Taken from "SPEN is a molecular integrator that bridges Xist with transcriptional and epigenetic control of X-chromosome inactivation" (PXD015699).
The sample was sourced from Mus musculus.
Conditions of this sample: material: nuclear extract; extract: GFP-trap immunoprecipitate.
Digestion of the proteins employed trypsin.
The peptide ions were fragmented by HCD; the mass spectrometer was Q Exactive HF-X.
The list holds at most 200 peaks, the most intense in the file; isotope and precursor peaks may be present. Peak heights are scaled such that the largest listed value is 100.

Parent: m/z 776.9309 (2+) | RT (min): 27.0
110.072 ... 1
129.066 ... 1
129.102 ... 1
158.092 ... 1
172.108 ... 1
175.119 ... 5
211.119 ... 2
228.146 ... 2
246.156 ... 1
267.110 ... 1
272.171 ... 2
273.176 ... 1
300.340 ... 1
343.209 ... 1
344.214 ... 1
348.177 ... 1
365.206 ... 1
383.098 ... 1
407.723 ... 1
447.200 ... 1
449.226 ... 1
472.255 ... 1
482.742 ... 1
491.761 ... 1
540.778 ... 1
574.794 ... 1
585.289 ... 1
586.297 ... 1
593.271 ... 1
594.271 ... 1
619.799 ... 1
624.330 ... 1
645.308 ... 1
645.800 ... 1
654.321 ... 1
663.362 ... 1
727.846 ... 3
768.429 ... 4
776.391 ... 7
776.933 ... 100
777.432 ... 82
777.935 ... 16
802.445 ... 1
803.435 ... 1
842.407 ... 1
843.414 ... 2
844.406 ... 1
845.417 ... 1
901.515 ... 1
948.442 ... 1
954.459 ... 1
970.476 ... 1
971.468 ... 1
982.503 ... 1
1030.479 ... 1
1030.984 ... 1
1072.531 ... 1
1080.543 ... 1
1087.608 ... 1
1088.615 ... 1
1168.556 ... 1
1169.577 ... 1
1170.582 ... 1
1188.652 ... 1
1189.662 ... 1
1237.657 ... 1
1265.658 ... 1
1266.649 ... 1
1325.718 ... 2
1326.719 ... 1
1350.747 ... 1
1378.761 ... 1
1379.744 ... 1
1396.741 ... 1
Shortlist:
* ARHTSVVSSGPSVLR 0.99
Calculated mass: 1551.8481 Da | Precursor error: -0.6 ppm | Explained intensity: 86% | Bonds covered: 8 of 14 | Protein: Nuclear receptor corepressor 1 (Ncor1, Q60974) | Residues: 1455-1469 | Organism: Mus musculus | Residues the ladder does not order: A1-R2, S5-V6, S8-G10, P11-V13
Ion assignments: 175.119 (y1), 802.445 (y8), 901.515 (y9), 1087.608 (y11), 1188.652 (y12), 1325.718 (y13), 663.362 (y13++), 228.146 (b2), 365.206 (b3), 982.503 (b10), 491.761 (b10++), 1265.658 (b13), 1378.761 (b14), 158.092 (y1-NH3), 211.119 (b2-NH3), 348.177 (b3-NH3), 449.226 (b4-NH3), 482.742 (b10-H2O++), 574.794 (b12-H2O++), 624.330 (b13-H2O++), 1350.747 (a14), 768.429 (precursor-NH3++), 776.933 (precursor++), 110.072 (immonium H), 777.432 (precursor++ isotope), 777.935 (precursor++ 2nd isotope), 1088.615 (y11 isotope), 1189.662 (y12 isotope), 1326.719 (y13 isotope)